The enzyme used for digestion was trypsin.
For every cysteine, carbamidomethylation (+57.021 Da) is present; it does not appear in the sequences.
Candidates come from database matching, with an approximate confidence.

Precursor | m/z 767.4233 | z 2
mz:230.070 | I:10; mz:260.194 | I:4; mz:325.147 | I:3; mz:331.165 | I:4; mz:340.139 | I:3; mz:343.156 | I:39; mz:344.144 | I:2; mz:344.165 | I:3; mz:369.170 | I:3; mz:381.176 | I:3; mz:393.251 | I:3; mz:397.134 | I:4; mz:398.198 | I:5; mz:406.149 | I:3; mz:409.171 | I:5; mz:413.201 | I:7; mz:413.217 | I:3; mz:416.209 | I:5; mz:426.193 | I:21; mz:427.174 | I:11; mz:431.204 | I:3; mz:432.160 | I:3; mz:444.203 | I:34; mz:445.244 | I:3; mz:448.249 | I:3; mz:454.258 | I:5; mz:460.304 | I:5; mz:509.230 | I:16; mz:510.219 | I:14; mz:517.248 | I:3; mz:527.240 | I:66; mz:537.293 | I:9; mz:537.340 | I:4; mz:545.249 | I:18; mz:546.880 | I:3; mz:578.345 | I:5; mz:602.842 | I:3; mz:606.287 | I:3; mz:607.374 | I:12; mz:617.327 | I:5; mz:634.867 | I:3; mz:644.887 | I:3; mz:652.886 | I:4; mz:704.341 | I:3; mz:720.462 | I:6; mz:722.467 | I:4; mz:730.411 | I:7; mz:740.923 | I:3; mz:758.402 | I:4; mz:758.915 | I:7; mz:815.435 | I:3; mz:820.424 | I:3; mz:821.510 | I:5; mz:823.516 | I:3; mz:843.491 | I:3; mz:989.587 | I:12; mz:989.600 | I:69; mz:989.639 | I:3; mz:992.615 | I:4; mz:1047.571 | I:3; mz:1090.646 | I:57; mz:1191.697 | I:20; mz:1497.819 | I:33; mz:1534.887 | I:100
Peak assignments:
ion	m/z
y9+	989.600
b5-H2O+	527.240
y10+	1090.646
b3+	343.156
b4+	444.203
b4-H2O+	426.193
y11+	1191.697
b5+	545.249
y5+	607.374
b4-NH3+	427.174
p-NH3++	758.915
y6+	720.462
y7+	821.510
PATLAY internal	617.327
a4+	416.209
PATLA internal	454.258
p-H2O++	758.402
y12++	652.886
y2+	260.194
b3-H2O+	325.147
Top hit: NDLTTPATLAYLLK
Estimated confidence: 0.99
Calculated monoisotopic mass: 1532.8450 Da
Error: -8.4 ppm
Stretches of unproven order: N1-D2, P6-A7, A10-L12, L13-K14